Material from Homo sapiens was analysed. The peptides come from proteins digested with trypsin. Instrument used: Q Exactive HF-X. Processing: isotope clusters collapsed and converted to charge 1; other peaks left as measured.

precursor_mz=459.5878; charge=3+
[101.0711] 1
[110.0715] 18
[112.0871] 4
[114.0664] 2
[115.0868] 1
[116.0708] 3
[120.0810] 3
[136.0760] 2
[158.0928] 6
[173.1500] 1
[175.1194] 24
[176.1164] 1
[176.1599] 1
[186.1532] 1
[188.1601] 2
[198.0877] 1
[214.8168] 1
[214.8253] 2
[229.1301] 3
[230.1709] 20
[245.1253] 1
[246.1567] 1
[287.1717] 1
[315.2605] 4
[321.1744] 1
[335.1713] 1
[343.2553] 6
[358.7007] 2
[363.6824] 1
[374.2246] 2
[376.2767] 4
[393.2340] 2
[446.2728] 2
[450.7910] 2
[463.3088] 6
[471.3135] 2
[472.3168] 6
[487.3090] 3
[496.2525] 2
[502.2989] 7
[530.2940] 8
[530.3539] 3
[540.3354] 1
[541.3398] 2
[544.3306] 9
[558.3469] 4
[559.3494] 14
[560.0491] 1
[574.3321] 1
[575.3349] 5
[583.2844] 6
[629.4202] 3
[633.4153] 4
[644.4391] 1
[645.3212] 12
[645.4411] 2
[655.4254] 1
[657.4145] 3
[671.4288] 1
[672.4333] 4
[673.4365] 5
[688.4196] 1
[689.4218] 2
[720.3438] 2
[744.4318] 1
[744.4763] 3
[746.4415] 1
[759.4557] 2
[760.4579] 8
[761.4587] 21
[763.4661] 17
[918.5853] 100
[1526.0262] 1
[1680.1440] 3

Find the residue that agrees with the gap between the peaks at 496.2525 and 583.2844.
Gap of 87.0319 observed, consistent with residue mass 87.0320 for serine (S).

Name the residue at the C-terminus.
Arginine, i.e. R.

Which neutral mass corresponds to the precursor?
Neutral mass: 1375.742 Da; formula: (m/z − 1.00728) × 3.

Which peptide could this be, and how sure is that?
  (tmt)-SGLGLHSSFSR [99%]

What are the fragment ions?
110.0715 imm(H)
112.0871 imm(R-NH3)
120.0810 imm(F)
158.0928 y1-NH3
175.1194 y1
230.1709 intact tag
245.1253 y2-NH3
374.2246 b2
487.3090 b3
496.2525 y4
544.3306 b4
583.2844 y5
629.4202 a5
657.4145 b5
720.3438 y6